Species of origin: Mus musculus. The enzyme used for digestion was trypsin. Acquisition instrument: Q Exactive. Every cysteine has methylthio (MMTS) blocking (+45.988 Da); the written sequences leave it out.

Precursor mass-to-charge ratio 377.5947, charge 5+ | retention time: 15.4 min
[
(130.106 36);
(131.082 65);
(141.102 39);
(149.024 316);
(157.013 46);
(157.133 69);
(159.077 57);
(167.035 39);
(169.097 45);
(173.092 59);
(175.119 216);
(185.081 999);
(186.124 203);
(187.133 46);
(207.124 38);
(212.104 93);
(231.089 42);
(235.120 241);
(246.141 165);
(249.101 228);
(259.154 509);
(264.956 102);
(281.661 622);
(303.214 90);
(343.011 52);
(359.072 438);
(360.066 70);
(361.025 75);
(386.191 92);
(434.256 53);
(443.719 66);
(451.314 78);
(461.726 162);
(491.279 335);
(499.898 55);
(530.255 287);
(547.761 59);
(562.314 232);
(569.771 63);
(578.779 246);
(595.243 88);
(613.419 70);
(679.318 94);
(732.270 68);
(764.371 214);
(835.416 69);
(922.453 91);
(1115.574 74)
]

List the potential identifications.
LAGKGTAEPHSASDAGMKR (99%)

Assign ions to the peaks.
int. GT-CO 131.082, a2 157.133, int. GT 159.077, int. TA 173.092, y1 175.119, int. GK 186.124, int. PH-CO 207.124, int. PH 235.120, y4++ 246.141, y5++ 281.661, y2 303.214, y11+++ 386.191, y3 434.256, y9++ 461.726, y4 491.279, y10++ 530.255, y5 562.314, y11-H2O++ 569.771, y11++ 578.779, y7 764.371, y8 835.416, y9 922.453

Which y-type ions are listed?
y1, y2, y3, y4, y5, y7, y8, y9, y10 and y11.

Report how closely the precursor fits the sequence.
The mass error is +2.7 ppm, as the calculated m/z is 377.5937.